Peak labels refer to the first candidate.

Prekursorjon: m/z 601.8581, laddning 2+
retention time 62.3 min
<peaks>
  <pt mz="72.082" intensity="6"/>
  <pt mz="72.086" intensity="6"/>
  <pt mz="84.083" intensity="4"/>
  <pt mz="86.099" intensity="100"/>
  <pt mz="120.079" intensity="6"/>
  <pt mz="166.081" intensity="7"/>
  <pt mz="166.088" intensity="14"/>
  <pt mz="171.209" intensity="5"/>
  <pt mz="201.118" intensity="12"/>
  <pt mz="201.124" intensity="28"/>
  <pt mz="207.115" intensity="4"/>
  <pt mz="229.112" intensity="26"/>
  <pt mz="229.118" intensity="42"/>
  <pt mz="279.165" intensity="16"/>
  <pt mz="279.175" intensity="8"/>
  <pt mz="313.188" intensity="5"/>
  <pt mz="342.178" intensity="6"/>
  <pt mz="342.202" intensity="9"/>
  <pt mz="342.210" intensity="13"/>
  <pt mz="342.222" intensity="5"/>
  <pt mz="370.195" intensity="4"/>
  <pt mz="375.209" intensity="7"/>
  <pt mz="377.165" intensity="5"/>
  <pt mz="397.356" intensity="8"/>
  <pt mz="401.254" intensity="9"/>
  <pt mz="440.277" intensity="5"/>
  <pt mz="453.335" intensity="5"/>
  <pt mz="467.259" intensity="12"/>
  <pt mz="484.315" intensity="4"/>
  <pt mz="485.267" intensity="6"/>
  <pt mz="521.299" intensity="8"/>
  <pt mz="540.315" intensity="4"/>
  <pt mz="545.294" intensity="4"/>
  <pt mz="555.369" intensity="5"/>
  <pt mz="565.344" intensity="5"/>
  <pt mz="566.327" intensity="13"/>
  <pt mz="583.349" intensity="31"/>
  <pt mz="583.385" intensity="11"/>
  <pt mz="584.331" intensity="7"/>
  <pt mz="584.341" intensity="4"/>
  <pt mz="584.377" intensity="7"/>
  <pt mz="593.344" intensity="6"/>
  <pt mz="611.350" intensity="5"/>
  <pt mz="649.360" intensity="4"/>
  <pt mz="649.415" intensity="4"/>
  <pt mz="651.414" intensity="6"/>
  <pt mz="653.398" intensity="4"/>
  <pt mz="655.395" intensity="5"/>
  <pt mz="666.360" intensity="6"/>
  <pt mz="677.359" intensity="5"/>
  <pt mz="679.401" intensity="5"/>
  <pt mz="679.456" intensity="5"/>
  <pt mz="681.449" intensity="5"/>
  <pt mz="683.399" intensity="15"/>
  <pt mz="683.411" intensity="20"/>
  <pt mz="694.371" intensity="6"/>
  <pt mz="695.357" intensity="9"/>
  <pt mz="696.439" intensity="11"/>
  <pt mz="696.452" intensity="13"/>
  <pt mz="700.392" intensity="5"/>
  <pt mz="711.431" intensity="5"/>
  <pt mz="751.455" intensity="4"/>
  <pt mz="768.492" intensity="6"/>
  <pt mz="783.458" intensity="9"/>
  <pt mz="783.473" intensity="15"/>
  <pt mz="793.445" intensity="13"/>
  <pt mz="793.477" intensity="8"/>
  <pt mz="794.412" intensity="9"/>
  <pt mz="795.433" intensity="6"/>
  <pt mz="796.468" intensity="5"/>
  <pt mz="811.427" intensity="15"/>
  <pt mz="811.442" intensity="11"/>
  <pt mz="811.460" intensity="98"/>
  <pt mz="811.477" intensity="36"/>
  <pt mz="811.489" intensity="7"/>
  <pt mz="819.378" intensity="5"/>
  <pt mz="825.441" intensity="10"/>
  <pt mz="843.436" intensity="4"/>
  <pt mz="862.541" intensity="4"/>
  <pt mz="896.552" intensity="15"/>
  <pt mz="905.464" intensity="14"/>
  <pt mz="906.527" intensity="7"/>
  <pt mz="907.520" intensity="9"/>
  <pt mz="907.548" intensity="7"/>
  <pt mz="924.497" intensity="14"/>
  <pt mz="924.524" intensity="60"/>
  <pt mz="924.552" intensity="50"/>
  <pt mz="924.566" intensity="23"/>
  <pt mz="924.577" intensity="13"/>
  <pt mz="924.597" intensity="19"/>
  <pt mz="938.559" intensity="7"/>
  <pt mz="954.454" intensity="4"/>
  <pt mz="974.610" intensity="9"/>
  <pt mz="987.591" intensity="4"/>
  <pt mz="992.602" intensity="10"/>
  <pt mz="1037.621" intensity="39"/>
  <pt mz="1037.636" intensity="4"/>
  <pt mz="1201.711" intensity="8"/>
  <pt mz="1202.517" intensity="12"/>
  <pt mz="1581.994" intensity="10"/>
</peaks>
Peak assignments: 72.08 is imm V; 84.08 is imm K-NH3; 86.10 is imm L/I; 120.08 is imm F; 166.09 is y1; 201.12 is a2; 229.12 is b2; 279.18 is y2; 342.18 is int. NVQ; 342.20 is b3; 342.21 is b6++; 485.27 is int. EIKN; 566.33 is b5-H2O; 584.34 is b5; 593.34 is prec-NH3++; 683.41 is b6; 783.47 is a7; 793.45 is b7-H2O; 811.46 is b7; 896.55 is a8; 906.53 is b8-H2O; 907.52 is b8-NH3; 924.55 is b8; 974.61 is y8; 1037.64 is b9
Peptide: VEIKNVQLLF
Conf.: confident
Mods: none; Chemical formula: C57H95N13O15; Theoretical neutral mass: 1201.7071 Da; Precursor mass error: -4.5 ppm; Intensity explained: 41%; Backbone bonds with an ion: 7 of 9; From protein: Intermembrane lipid transfer protein VPS13C (VPS13C, Q709C8); Residues: 751-760; Taxon: Homo sapiens; Residues the ladder does not order: V1-E2, K4-N5

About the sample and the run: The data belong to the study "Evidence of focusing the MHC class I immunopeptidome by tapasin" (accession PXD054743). Biological source: Homo sapiens. Non-denaturing cell lysis, MHC class I immunoaffinity purification with pan-HLA class I antibody W6/32, acid elution of peptides, fractionation into 9 peptide pools per line; DDA on a SCIEX TripleTOF 5600+. Conditions of this sample: strain: LCL 721.220; material: B-lymphoblast cell line; genotype: HLA-B*44:05 W147A mutant with tapasin; extract: MHC class I immunoaffinity purified peptides, acid eluted; fraction: 3. A protease was not used on the sample before the peptides were measured. The peptides were measured on TripleTOF 5600.